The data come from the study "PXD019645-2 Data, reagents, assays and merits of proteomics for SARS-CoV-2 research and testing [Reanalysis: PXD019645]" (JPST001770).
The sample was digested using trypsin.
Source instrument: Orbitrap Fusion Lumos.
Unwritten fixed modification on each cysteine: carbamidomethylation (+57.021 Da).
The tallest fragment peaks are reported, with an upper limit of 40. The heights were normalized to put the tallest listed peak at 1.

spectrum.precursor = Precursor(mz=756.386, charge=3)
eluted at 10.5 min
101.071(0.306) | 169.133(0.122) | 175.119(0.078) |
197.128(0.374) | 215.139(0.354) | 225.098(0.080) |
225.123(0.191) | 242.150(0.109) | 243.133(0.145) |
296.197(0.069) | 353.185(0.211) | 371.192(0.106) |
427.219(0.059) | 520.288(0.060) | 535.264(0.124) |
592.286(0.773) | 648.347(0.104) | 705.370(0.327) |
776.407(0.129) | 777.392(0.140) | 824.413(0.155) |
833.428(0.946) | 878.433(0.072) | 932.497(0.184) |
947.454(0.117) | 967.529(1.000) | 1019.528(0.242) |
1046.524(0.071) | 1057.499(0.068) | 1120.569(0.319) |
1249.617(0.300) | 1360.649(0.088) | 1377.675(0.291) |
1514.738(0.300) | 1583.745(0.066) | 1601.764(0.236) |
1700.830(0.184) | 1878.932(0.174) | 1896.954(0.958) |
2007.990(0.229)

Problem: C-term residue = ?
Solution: R = arginine.

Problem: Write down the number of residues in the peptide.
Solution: 21 residues in total.

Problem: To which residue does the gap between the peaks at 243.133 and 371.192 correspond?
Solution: The match is glutamine (Q): gap 128.059, residue mass 128.059.

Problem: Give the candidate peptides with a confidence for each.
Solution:
- ELQPVVSHQETSVGALGSLCR (confidence 0.99)

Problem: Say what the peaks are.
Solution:
* 101.071 = immonium Q
* 169.133 = int. PV-CO
* 175.119 = y1
* 197.128 = int. PV
* 215.139 = a2
* 225.098 = int. SH
* 225.123 = b2-H2O
* 242.150 = int. LQ
* 243.133 = b2
* 296.197 = int. PVV
* 353.185 = y6++
* 371.192 = b3
* 520.288 = int. PVVSH
* 535.264 = y4
* 592.286 = y5
* 648.347 = int. PVVSHQ
* 705.370 = y6
* 776.407 = y7
* 833.428 = y8
* 932.497 = y9
* 1019.528 = y10
* 1120.569 = y11
* 1249.617 = y12
* 1360.649 = y13-NH3
* 1377.675 = y13
* 1514.738 = y14
* 1583.745 = y15-H2O
* 1601.764 = y15
* 1700.830 = y16
* 1878.932 = y18-H2O
* 1896.954 = y18
* 2007.990 = y19-NH3

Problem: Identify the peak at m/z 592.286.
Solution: It is y5 at m/z 592.286: the last 5 residues (GSLCR), charge 1+.

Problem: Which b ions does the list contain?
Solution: b2 and b3.